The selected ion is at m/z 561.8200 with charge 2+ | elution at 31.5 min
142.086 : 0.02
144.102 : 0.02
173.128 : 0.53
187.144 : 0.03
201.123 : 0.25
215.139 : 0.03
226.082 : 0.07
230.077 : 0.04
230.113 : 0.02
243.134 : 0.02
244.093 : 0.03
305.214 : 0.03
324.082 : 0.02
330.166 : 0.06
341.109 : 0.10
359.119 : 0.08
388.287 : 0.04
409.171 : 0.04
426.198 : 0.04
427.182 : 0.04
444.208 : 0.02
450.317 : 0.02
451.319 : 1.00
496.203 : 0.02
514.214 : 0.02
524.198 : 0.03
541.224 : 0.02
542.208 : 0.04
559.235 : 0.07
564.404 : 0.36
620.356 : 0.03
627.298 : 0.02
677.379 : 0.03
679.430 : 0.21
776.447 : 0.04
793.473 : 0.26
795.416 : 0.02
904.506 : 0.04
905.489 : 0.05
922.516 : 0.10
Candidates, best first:
#1 VTENDLK(+304.21) (0.98)
Chemical formula: C42[13C]7H84N10[15N]2O17
Calculated mass: 1121.6253 Da
Precursor mass error: +0.1 ppm
Explained intensity: 89%
Bonds covered: 5 of 6
Order taken from the database: V1-T2
Matched peaks:
| m/z | ion |
|---|---|
| 451.32 | y1 |
| 564.40 | y2 |
| 679.43 | y3 |
| 793.47 | y4 |
| 922.52 | y5 |
| 201.12 | b2 |
| 330.17 | b3 |
| 444.21 | b4 |
| 559.24 | b5 |
| 776.45 | y4-NH3 |
| 904.51 | y5-H2O |
| 905.49 | y5-NH3 |
| 426.20 | b4-H2O |
| 427.18 | b4-NH3 |
| 541.22 | b5-H2O |
| 542.21 | b5-NH3 |
| 173.13 | a2 |
| 226.08 | int. EN-H2O |
| 230.08 | int. ND |
| 244.09 | int. EN |
| 341.11 | int. END-H2O |
| 359.12 | int. END |
| 305.21 | cleaved tag |

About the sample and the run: The material is from Mus musculus. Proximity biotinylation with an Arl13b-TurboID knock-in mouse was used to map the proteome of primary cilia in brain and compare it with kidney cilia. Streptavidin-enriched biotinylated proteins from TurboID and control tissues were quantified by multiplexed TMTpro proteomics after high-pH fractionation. Conditions of this sample: extract: streptavidin-enriched biotinylated proteins; fraction: fraction 1. Peptides were generated by digestion with trypsin. Fragmented using HCD.